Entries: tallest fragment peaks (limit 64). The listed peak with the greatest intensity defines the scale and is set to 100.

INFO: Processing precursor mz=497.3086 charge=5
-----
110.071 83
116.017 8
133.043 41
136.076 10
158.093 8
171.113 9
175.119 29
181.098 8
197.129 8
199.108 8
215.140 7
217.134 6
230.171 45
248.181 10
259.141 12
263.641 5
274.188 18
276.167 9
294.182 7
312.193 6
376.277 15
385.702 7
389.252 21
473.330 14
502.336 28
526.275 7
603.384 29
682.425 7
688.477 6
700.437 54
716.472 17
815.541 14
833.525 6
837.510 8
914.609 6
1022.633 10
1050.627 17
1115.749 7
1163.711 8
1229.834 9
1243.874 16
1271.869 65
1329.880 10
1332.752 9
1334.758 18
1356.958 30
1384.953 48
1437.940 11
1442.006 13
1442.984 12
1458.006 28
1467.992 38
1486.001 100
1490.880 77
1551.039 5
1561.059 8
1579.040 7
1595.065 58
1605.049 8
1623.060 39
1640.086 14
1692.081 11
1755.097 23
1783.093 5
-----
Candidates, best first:
1. (tmt)-K(tmt)EVVK(tmt)ITHC(cam)PTLLTR [secure]
Formula: C103[13C]12H199N26[15N]3O28S | Calculated mass: 2481.5074 Da | Mass error: -0.3 ppm | Share of listed intensity explained: 72% | Cleavages seen: 13 of 14
Ion assignments: 175.119 -> y1 | 276.167 -> y2 | 389.252 -> y3 | 502.336 -> y4 | 603.384 -> y5 | 700.437 -> y6 | 716.472 -> b2 | 815.541 -> b3 | 914.609 -> b4 | 1271.869 -> b5 | 1384.953 -> b6 | 1486.001 -> b7 | 1623.060 -> b8 | 1783.093 -> b9 | 158.093 -> y1-NH3 | 259.141 -> y2-NH3 | 682.425 -> y6-H2O | 1467.992 -> b7-H2O | 1605.049 -> b8-H2O | 688.477 -> a2 | 1243.874 -> a5 | 1356.958 -> a6 | 1458.006 -> a7 | 1595.065 -> a8 | 1755.097 -> a9 | 171.113 -> internal PT-CO | 181.098 -> internal PT-H2O | 197.129 -> internal IT-H2O | 199.108 -> internal PT | 215.140 -> internal IT | 294.182 -> internal PTL-H2O | 312.193 -> internal PTL | 110.071 -> immonium H | 133.043 -> immonium C(cam) | 230.171 -> tag ion

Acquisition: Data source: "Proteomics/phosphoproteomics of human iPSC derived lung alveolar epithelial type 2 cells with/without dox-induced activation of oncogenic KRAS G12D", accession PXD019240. The sample comes from Homo sapiens. Sample details: strain: iPSC line with NKX2-1 GFP and SFTPC tdTomato reporters; material: iPSC-derived alveolar epithelial type 2 cells; genotype: doxycycline-inducible KRAS G12D in AAVS1; extract: whole proteome; tmt mix: doxycycline vs vehicle. Digestion enzyme: trypsin. Mass spectrometer used: Q Exactive HF-X. The software merged each recognised isotope cluster into one peak at charge 1.